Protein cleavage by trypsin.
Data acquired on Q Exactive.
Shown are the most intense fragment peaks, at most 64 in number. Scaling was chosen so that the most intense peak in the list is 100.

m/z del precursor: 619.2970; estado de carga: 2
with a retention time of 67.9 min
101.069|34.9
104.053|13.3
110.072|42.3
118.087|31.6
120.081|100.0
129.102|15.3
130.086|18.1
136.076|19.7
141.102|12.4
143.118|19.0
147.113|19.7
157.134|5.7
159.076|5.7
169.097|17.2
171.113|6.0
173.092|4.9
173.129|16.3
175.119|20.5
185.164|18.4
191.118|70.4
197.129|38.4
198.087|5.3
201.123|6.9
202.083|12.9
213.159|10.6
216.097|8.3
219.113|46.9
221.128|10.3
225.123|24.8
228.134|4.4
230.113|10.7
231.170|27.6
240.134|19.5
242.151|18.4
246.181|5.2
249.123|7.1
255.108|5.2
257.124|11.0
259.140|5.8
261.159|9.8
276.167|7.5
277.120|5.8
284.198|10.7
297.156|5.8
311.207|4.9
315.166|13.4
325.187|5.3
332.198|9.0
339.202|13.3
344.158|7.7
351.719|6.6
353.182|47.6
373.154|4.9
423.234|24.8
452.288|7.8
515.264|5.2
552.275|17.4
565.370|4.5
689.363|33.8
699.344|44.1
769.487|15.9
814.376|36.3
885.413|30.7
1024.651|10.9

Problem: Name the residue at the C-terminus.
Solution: Arginine, symbol R.

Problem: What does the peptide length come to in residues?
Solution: Length: 10 residues.

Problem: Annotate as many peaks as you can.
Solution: 175.119: y(1)+; 276.167: y(2)+; 423.234: y(3)+; 552.275: y(4)+; 699.344: y(5)+; 814.376: y(6)+; 885.413: y(7)+; 225.123: b(2)+; 353.182: b(3)+; 259.140: y(2)-NH3+; 197.129: a(2)+; 325.187: a(3)+; 120.081: immonium F

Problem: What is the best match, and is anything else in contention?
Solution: [-17.0265]-QLQADFEFTR
Confidence: 0.99
Other possibilities: n/a

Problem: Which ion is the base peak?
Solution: m/z 120.081 is immonium F: the immonium ion of phenylalanine.

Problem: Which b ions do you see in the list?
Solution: b2 and b3.

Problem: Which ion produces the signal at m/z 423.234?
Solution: That peak, m/z 423.234, is y(3)+: the last 3 residues (FTR), charge 1+.

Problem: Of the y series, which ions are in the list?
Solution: y1, y2, y3, y4, y5, y6 and y7.